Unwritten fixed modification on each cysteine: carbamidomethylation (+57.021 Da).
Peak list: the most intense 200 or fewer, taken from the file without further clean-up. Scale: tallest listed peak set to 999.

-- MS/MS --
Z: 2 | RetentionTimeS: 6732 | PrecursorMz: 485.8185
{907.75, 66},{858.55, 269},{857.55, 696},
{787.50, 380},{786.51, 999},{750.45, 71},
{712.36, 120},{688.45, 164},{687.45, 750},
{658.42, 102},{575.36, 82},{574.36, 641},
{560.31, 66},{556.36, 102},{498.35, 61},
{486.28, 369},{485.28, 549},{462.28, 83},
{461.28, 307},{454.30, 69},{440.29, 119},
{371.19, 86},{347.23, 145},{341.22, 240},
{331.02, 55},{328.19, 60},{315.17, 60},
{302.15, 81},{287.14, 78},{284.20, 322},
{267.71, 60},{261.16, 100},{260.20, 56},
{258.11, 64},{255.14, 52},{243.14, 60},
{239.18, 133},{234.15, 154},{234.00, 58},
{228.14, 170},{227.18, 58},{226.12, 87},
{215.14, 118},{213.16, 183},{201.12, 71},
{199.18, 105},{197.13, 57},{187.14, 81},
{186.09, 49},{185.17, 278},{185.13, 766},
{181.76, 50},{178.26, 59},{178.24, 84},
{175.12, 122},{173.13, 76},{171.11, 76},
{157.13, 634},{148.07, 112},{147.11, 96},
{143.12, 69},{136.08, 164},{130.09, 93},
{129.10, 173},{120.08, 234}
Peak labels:
y_1 +K: 147.11
y_2 +S: 234.15
y_3 +L: 347.23
y_4 +N: 461.28
y_5 +I: 574.36
y_6 +L: 687.45
y_7 +V: 786.51
y_8 +A: 857.55
b_2 +IA: 185.13
b_3 +V: 284.20
y_1-H2O: 129.10
y_1-NH3: 130.09
a_2: 157.13
int AV-CO: 143.12
int AV: 171.11
int LS-CO: 173.13
int VL-CO: 185.17
int LI-CO: 199.18
int LS: 201.12
int VL: 213.16
int LI: 227.18
int IN: 228.14
int NLS: 315.17
int LIN: 341.22
int VLIN: 440.29
int LINL: 454.30
y_4 isotope: 462.28
y_5 isotope: 575.36
y_6 isotope: 688.45
y_8 isotope: 858.55
Proposed sequence: IAVLINLSK
Estimated confidence: 0.99
Modifications: none | Formula: C45H83N11O12 | Calculated monoisotopic mass: 969.6223 Da | Precursor mass error: +0.2 ppm | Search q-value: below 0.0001 | From protein: U5 small nuclear ribonucleoprotein 200 kDa helicase (snrp-200, Q9U2G0) | Residues: 164-172 | Taxon: Caenorhabditis elegans | Precursor neutral mass: 969.622 Da

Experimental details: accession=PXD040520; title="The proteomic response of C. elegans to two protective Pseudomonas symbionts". The origin of the sample is Caenorhabditis elegans. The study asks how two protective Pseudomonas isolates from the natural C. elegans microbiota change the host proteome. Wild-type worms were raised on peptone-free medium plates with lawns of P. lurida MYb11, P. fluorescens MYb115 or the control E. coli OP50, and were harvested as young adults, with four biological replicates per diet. Recorded for this sample: material: whole body; genotype: wild type; treatment: Pseudomonas lurida MYb11; time: 12 h post L4 (young adult); medium: peptone-free medium plates. Proteolysis was carried out with trypsin. Fragmentation: HCD; instrument: Orbitrap Fusion Lumos.